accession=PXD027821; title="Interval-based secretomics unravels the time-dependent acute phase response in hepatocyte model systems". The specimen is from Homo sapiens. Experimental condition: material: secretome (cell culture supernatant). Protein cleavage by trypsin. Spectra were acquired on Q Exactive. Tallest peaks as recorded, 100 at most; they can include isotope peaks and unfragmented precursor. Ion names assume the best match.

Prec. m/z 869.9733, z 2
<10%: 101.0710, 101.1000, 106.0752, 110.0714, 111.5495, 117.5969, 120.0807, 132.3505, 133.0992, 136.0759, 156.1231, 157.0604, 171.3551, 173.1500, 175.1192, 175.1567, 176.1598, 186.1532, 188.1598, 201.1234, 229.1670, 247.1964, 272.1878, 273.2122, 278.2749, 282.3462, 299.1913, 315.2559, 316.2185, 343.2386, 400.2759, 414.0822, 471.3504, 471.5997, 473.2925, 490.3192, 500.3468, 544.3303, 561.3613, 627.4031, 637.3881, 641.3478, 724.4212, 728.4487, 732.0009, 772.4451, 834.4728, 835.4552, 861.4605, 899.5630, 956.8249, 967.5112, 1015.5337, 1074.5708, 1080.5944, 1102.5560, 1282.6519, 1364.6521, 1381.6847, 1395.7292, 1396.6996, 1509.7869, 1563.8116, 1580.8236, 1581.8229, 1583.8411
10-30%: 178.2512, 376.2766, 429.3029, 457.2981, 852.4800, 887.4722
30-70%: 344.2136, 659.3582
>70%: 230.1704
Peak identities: 376.28 y1, 490.32 y2, 637.39 y3, 724.42 y4, 852.48 y5, 967.51 y6, 1080.59 y7, 1282.65 y9, 1395.73 y10, 344.21 b1, 457.30 b2, 544.33 b3, 659.36 b4, 772.45 b5, 887.47 b6, 1015.53 b7, 1102.56 b8, 473.29 y2-NH3, 834.47 y5-H2O, 835.46 y5-NH3, 641.35 b4-H2O, 316.22 a1, 429.30 a2, 1074.57 a8, 861.46 p-NH3(2+), 201.12 internal-LS, 101.07 immonium Q, 120.08 immonium F, 230.17 whole tag
Putative IDs:
* [TMT6plex]-NLSDIDQSFNK[TMT6plex]: very strong, 99%
Modifications: a TMT 6/10/11-plex tag on the N-terminus and a TMT 6/10/11-plex tag on K11 | Elemental formula: C70[13C]8H125N17[15N]2O25 | Precursor error: +1.0 ppm | Explained intensity: 70% | Bond coverage: 10 of 10